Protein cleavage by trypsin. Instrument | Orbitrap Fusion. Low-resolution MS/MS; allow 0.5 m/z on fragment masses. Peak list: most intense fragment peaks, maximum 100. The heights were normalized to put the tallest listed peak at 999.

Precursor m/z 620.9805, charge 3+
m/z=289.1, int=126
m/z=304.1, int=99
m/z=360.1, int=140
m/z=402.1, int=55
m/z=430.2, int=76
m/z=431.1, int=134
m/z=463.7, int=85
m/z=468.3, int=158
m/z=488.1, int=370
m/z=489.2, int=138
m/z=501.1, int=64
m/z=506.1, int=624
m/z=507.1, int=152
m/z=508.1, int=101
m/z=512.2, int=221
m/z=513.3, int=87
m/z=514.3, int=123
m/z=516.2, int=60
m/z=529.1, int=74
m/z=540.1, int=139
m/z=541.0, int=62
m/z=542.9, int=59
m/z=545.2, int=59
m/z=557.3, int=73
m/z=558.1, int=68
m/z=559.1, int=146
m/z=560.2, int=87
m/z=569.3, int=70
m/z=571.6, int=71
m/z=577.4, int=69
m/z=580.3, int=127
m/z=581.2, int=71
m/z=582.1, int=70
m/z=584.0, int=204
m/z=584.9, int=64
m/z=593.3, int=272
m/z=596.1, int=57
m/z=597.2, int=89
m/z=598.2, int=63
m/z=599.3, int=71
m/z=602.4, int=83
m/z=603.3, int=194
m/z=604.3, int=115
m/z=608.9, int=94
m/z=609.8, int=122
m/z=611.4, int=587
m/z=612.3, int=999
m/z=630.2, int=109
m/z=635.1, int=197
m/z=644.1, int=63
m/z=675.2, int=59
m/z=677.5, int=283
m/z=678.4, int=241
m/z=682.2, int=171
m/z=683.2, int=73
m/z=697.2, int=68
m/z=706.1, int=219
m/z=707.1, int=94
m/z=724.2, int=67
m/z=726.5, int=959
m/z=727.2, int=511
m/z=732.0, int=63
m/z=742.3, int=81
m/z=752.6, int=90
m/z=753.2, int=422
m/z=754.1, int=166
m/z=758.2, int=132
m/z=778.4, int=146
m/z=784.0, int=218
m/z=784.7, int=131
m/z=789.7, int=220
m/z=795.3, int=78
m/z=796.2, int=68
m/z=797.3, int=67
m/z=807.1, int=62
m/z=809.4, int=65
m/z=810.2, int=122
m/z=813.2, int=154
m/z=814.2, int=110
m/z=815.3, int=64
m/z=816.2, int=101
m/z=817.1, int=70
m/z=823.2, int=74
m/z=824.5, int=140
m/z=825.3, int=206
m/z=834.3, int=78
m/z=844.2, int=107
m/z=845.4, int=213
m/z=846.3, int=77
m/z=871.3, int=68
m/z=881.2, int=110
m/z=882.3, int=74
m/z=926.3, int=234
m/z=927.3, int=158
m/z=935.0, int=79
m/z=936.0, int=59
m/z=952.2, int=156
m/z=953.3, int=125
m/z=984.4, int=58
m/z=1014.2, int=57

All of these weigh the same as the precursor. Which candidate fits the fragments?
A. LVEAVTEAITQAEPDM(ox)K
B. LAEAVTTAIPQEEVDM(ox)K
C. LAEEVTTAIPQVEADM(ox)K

Choose A, LVEAVTEAITQAEPDM(ox)K.

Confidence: 0.99
Identified fragments: b14++ 726.5, y4 506.1, y4-H2O 488.1, b5 512.2, y6 706.1, y15++ 825.3, y5 635.1, y8++ 468.3, y4 isotope 507.1, y4-H2O isotope 489.2, b10++ 514.3, y6 isotope 707.1, b5 isotope 513.3, b9++ 463.7, b7 742.3, y7 834.3, b8-H2O 795.3, y12++ 675.2